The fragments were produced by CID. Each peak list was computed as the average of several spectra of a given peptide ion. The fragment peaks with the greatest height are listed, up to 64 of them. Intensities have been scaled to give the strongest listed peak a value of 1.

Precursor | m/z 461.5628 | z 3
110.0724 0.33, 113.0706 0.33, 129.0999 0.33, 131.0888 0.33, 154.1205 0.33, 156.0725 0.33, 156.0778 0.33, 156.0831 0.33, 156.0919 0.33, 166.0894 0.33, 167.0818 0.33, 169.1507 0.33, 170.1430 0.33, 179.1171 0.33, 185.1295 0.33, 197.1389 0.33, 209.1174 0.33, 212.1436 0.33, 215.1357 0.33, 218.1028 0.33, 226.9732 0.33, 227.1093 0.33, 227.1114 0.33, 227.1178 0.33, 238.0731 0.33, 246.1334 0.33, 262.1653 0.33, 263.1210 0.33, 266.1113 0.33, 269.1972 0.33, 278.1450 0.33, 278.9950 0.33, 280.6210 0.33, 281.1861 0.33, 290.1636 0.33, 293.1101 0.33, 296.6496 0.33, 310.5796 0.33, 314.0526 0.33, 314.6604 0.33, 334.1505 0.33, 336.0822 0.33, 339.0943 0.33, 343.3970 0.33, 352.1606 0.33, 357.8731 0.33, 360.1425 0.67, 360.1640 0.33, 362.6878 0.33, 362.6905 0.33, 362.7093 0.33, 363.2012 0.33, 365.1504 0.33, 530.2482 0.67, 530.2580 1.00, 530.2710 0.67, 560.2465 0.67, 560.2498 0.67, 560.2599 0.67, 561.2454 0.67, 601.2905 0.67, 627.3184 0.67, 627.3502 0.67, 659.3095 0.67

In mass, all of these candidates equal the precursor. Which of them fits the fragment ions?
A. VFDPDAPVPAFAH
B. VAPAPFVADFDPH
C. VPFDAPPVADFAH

VPFDAPPVADFAH, candidate C.

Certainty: 0.99
Assignments:
b5	530.26
y5	560.25
b6	627.32
y6	659.31
immonium H	110.07
y1	156.08
b2-H2O	179.12
y2	227.11
y5^2	280.62